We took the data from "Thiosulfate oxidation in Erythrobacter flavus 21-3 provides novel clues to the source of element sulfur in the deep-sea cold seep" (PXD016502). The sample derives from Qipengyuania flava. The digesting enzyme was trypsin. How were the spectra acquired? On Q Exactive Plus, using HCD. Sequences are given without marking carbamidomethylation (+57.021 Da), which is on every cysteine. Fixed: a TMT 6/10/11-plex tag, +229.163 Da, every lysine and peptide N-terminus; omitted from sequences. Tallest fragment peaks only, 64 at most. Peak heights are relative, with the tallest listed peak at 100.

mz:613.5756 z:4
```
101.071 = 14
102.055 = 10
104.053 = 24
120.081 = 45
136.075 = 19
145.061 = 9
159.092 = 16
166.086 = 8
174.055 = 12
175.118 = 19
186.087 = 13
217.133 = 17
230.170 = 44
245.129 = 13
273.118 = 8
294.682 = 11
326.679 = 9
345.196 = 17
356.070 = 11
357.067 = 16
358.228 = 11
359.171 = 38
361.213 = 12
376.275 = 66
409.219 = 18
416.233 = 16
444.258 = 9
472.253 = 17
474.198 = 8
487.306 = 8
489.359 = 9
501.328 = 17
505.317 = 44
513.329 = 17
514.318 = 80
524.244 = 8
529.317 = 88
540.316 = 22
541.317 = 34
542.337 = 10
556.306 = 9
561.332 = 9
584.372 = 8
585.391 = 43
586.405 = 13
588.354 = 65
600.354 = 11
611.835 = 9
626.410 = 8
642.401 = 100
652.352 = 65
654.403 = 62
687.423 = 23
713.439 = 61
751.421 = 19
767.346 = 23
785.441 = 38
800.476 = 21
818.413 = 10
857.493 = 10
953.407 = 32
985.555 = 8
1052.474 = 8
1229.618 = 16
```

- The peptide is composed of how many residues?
  18 amino acid residues.

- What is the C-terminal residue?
  The residue is lysine (K).

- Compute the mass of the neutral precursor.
  Neutral mass: 2450.273 Da; formula: (m/z − 1.00728) × 4.

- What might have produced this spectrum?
  EGLLASGQEDPFNLVM(+15.99)EK
Assignment confidence: 0.99
Alternative assignments: none in contention

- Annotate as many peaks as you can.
  Imm-Q (101.071); Imm-E (102.055); Imm-M (104.053); Imm-F (120.081); SG internal (145.061); GQ internal (186.087); PF-CO internal (217.133); intact tag (230.170); PF internal (245.129); SGQ internal (273.118); y(3)-CH4SO 2+ (294.682); y(3) 2+ (326.679); PFN internal (359.171); y(1) (376.275); b(2) (416.233); PFNL internal (472.253); DPFN internal (474.198); y(2)-H2O (487.306); a(3) (501.328); y(2) (505.317); b(3) (529.317); y(3)-CH4SO (588.354); y(8) 2+ (611.835); b(4) (642.401); y(3) (652.352); y(4)-CH4SO (687.423); b(5) (713.439); y(4) (751.421); b(6) (800.476); b(7) (857.493); b(8) (985.555); b(10) (1229.618)

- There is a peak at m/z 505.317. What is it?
  m/z 505.317 corresponds to y(2), i.e. the last 2 residues (EK), charge 1+.

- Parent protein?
  8-amino-7-oxononanoate synthase (EKJ_02020, A0A222ESH5), residues 33 to 50 (not unique: other genes encoding it, 1).

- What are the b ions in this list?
  b2, b3, b4, b5, b6, b7, b8 and b10.